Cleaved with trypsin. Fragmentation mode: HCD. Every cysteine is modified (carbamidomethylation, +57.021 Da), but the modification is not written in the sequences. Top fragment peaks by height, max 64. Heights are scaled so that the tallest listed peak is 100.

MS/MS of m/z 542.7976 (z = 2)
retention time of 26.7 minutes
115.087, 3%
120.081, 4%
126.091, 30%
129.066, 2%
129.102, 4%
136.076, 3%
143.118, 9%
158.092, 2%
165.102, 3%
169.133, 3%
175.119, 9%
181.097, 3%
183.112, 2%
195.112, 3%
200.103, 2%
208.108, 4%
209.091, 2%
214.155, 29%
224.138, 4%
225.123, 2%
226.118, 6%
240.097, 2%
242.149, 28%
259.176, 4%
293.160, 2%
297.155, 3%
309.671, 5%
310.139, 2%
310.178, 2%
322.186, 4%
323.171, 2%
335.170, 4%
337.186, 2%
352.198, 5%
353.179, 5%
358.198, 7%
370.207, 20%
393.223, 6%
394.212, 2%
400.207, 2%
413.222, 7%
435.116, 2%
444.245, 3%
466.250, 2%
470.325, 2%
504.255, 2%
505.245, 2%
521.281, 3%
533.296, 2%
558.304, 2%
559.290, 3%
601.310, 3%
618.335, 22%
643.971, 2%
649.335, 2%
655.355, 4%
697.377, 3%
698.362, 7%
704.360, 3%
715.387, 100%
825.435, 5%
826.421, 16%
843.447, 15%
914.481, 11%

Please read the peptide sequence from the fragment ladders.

The neutral mass of the precursor (m/z 542.7976, 2+) is 1083.581 Da.

Series: y; read from: C-terminus; start: water plus a proton (19.018):
y1 175.119: +156.101 = R
y2 322.186: +147.067 = F
y3 393.223: +71.037 = A
y4 521.281: +128.058 = Q
y5 618.335: +97.054 = P
y6 715.387: +97.052 = P
y7 843.447: +128.060 = Q
y8 914.481: +71.034 = A
Last y ion to whole peptide (MH+): 170.11 = a gap, perhaps A + V, or G + L/I

From a start of one proton (1.007), the b ions read from the N-terminal end:
b2 242.149: +241.142 = a gap, perhaps L/I + Q
b3 370.207: +128.058 = Q

What the steps support is [gap 170.11]AQPPQAFR; they leave the rest open.

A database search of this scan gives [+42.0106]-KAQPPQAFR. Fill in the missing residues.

170.11 Da is [+42.0106]-K, whose residues add up to 170.106.
Its calculated mass is 1083.583 Da, and the precursor gives 1083.581.

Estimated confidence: confident, 99%
Peak identities: Imm-F (120.081), a1 (143.118), y1-NH3 (158.092), y1 (175.119), int. PP (195.112), int. AQ (200.103), a2 (214.155), b2-H2O (224.138), b2-NH3 (225.123), int. QP (226.118), b2 (242.149), int. AQP (297.155), y5²⁺ (309.671), y2 (322.186), int. QPP (323.171), b3-H2O (352.198), b3-NH3 (353.179), y6²⁺ (358.198), b3 (370.207), y3 (393.223), y4-NH3 (504.255), y4 (521.281), y5-NH3 (601.310), y5 (618.335), y6-NH3 (698.362), y6 (715.387), y7-NH3 (826.421), y7 (843.447), y8 (914.481)